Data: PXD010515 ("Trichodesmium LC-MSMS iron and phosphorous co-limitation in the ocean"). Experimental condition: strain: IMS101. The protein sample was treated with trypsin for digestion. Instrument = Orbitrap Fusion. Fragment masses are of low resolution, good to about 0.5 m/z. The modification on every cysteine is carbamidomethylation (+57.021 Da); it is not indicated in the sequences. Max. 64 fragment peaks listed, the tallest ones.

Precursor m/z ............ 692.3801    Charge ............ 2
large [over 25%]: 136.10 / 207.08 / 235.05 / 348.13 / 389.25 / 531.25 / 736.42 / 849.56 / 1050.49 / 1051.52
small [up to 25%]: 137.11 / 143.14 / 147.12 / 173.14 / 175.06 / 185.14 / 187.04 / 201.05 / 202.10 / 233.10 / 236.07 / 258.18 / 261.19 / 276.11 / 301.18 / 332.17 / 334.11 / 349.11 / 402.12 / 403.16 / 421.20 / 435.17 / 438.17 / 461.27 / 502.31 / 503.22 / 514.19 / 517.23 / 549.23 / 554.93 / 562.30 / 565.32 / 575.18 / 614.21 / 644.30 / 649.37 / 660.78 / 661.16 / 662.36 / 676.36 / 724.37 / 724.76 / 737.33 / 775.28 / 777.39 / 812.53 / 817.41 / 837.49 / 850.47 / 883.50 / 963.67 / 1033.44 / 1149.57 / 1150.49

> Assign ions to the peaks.
* 207.08 = a2
* 235.05 = b2
* 736.42 = y6
* 1050.49 = y9
* 1051.52 = y9+i
* 389.25 = y3
* 849.56 = y7
* 502.31 = y4
* 147.12 = y1
* 1149.57 = y10
* 649.37 = y5
* 276.11 = y2
* 737.33 = y6+i
* 334.11 = b3
* 517.23 = b5-H2O
* 963.67 = y8
* 1150.49 = y10+i
* 850.47 = y7+i
* 421.20 = b4

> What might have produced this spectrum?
{"YAVSNLSFIIEK": 0.99}

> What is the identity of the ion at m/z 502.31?
m/z 502.31 is due to y4, that is, the last 4 residues (IIEK), charge 1+.

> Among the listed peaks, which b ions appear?
b2, b3 and b4.